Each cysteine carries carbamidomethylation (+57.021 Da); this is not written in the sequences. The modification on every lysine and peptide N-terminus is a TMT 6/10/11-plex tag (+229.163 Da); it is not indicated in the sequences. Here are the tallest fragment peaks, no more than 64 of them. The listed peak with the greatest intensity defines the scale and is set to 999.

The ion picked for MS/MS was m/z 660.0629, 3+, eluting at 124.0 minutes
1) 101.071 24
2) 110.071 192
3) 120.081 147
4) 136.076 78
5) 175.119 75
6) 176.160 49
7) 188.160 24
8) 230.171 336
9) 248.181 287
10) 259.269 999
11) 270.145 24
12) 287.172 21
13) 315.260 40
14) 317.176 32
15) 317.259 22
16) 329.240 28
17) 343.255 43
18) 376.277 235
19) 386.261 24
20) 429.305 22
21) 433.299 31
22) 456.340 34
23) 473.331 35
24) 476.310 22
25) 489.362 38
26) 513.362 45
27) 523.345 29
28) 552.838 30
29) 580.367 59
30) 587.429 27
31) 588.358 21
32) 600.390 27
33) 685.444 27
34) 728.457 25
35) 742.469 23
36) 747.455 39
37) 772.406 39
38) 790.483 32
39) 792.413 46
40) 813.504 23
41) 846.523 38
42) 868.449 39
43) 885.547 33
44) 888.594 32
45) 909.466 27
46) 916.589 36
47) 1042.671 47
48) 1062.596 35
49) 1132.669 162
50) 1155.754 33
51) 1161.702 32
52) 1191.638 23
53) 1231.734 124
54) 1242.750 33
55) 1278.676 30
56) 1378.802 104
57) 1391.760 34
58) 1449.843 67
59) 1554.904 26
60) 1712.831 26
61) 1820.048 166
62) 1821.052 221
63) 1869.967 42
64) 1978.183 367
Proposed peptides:
1. KLSESEVFAQLIR - near certain
Calculated monoisotopic mass: 1977.1665 Da
Precursor error: +0.2 ppm
Explained intensity: 34%
Bonds covered: 9 of 12
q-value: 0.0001
Protein match: Major intracellular serine protease (isp, P11018)
Organism: Bacillus subtilis
Observed mass: 1977.167 Da
What each peak is:
175.12 y1
600.39 y5
747.46 y6
846.52 y7
1062.60 y9
1191.64 y10
1278.68 y11
1391.76 y12
587.43 b1
916.59 b4
1132.67 b6
1231.73 b7
1378.80 b8
1449.84 b9
888.59 a4
1978.18 precursor
101.07 immonium Q
120.08 immonium F
230.17 cleaved tag

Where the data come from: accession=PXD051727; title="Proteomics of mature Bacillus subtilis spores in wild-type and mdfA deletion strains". Sample from Bacillus subtilis PY79. Sample conditions: strain: PY79; material: mature spores; extract: high pH reversed-phase peptide fraction; fraction: 6. Digestion of the proteins employed trypsin. Recorded on Orbitrap Fusion.